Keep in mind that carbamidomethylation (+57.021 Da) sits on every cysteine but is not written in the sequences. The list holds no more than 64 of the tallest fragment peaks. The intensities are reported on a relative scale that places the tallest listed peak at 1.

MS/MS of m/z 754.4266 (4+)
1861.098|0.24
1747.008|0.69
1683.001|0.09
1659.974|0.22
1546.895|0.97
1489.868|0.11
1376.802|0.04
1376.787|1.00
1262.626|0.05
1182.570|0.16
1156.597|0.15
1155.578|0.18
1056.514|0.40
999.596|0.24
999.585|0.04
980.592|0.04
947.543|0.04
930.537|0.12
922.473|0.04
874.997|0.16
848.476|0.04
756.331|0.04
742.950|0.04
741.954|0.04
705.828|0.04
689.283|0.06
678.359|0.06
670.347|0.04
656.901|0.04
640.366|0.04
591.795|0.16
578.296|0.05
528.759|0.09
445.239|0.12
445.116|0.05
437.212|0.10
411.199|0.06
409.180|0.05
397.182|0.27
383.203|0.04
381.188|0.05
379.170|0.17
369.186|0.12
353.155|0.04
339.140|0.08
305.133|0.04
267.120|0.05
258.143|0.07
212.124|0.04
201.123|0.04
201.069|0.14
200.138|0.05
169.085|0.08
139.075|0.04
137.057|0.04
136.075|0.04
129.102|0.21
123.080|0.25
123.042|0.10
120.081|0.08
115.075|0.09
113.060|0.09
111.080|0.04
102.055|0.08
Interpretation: KLPSDVTEGEVISLGLPFGKVTNLLM[Oxidation]LK (90%)
Monoisotopic mass: 3013.6773 Da; Mass error: -0.0 ppm; Explained intensity: 43%; Cleavages seen: 10 of 27; Protein: Polypyrimidine tract-binding protein 1 (Ptbp1, P17225); Protein's organism: Mus musculus; Precursor neutral mass: 3013.677 Da; Order taken from the database: K1-V6, T7-E10, P17-K20, T22-K28
Matched peaks:
mz,ion
1546.895,y14
1747.008,y16
1056.514,b10
1659.974,y15
129.102,y1-18
1155.578,b11
930.537,y17^2+
1489.868,y13
1683.001,y16-64
528.759,b10^2+
102.055,E immonium
120.081,F immonium
258.143,internal SLG
678.359,b13^2+
578.296,b11^2+
947.543,y8
640.366,b6
848.476,y7
1376.802,y12

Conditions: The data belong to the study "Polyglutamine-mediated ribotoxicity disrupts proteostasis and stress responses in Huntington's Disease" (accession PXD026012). Species in the dataset: Homo sapiens and Mus musculus. Experimental condition: method: HCD, Orbitrap MS/MS peak list (MaxQuant). Enzyme used for proteolysis: trypsin. Fragment m/z values are singly charged equivalents where a charge could be assigned, and as recorded otherwise.